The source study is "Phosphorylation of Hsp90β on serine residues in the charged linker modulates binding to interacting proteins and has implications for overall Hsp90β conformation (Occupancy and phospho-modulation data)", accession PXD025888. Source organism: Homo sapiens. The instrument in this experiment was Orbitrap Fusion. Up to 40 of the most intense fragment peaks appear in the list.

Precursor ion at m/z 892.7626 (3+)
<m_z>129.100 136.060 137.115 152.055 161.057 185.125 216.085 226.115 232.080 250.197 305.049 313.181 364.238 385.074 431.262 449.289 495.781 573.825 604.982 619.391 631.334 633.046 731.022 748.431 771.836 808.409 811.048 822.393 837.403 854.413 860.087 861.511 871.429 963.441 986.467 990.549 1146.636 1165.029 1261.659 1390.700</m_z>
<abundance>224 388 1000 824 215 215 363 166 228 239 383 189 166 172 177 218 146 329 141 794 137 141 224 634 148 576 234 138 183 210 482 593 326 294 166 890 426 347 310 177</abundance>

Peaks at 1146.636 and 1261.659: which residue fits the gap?
The gap amounts to 115.023; the matching residue is aspartate (D) at residue mass 115.027.

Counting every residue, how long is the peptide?
Residues: 23.

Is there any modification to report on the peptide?
Affirmative: a heavy SILAC label on K2, phosphorylation on S9, a heavy SILAC label on K21 and a heavy SILAC label on R23.

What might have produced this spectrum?
IK(+8.01)NENTEGS(+79.97)PQEDGVELEGLK(+8.01)QR(+10.01)
Confidence: confident, 99%
Other contenders: nothing close

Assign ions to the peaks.
y8 at 990.549, y5 at 619.391, y6 at 748.431, y7 at 861.511, y14²⁺ at 808.409, p-H3PO4³⁺ at 860.087, y10 at 1146.636, y21-H3PO4²⁺ at 1165.029, y10²⁺ at 573.825, y16-H3PO4²⁺ at 871.429, y11 at 1261.659, b9-H3PO4 at 963.441, b2 at 250.197, y3 at 449.289, y1 at 185.125, y2 at 313.181, b7 at 837.403, y7²⁺ at 431.262, y12 at 1390.700, b3 at 364.238, y18-H3PO4²⁺ at 986.467, int PQ at 226.115, y8²⁺ at 495.781, y11²⁺ at 631.334

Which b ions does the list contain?
b2, b3 and b7.

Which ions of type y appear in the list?
y1, y2, y3, y5, y6, y7, y8, y10, y11, y12 and y14.

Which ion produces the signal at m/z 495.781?
The ion y8²⁺ accounts for m/z 495.781: the last 8 residues (ELEGLKQR), charge 2+.

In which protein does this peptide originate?
DNA topoisomerase 2-alpha (TOP2A, P11388), residues 1239 to 1261.